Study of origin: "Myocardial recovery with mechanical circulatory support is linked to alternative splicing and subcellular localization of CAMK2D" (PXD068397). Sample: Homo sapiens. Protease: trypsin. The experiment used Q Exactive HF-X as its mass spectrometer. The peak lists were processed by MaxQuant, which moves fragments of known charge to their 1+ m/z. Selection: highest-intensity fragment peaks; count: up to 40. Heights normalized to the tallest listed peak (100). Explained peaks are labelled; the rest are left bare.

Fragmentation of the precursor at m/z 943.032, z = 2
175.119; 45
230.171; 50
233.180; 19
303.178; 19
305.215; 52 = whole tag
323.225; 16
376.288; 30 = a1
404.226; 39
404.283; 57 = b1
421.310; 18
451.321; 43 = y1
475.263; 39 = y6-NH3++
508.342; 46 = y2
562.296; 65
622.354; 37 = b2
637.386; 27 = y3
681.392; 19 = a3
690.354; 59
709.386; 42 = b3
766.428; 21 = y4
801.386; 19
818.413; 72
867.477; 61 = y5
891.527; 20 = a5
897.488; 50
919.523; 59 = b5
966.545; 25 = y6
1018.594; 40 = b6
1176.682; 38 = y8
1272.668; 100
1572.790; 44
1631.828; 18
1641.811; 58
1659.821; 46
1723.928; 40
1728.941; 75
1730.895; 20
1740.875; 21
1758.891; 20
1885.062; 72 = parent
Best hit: (tmtpro)-VW(diox)SPLVTEEGK(tmtpro) - very likely
Mods: a TMTpro tag on the N-terminus, dioxidation on W2 and a TMTpro tag on K11
Molecular formula: C73[13C]14H139N15[15N]4O26
Calculated mass: 1884.0490 Da
Matched intensity: 44%
Bond coverage: 9 of 10
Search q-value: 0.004
Source protein: PDZ and LIM domain protein 1 (PDLIM1, O00151)
Species: Homo sapiens
Neutral mass: 1884.049 Da
Stretches of unproven order: P4-L5